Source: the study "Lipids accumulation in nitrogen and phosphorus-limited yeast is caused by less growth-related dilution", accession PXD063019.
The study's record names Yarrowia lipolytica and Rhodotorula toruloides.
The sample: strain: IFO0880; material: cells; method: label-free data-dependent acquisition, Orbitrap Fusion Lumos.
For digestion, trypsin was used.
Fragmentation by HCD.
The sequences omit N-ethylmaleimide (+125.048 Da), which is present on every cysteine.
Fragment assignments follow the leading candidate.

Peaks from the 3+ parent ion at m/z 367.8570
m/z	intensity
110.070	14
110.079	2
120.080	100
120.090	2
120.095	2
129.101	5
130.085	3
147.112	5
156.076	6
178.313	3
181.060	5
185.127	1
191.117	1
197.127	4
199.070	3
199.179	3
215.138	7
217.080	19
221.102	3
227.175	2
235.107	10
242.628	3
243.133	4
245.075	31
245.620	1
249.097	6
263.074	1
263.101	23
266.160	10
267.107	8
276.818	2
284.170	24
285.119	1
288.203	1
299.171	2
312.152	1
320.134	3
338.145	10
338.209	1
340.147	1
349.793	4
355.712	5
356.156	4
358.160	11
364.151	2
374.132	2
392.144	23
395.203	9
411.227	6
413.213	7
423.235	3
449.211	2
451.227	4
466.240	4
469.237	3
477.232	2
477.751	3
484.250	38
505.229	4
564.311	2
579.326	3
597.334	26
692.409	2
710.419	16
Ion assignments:
y1: 147.112
y2: 284.170
y3: 413.213
y4: 484.250
y4^2: 242.628
y5: 597.334
y5^2: 299.171
y6: 710.419
y6^2: 355.712
y8^2: 477.751
b2: 263.101
b3: 392.144
b4: 505.229
y1-H2O: 129.101
y1-NH3: 130.085
y2-H2O: 266.160
y3-H2O: 395.203
y4-H2O: 466.240
y5-H2O: 579.326
y6-H2O: 692.409
y7-H2O^2: 411.227
y8-NH3^2: 469.237
b3-H2O: 374.132
a2: 235.107
a3: 364.151
a4: 477.232
internal-LA: 185.127
internal-LL-CO: 199.179
internal-EL-CO: 215.138
internal-DE-CO: 217.080
internal-LL: 227.175
internal-EL: 243.133
internal-DE: 245.075
internal-EH-H2O: 249.097
internal-EH: 267.107
internal-AEH-H2O: 320.134
internal-AEH: 338.145
internal-DEL-H2O: 340.147
internal-DEL: 358.160
internal-LAEH: 451.227
immonium H: 110.070
immonium F: 120.080
Possible peptides:
1. FDELLAEHK | 99%
Elemental formula: C50H76N12O16 | Monoisotopic mass: 1100.5502 Da | Precursor mass error: -1.0 ppm | Cleavages seen: 8 of 8 | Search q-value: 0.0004 | Observed mass: 1100.549 Da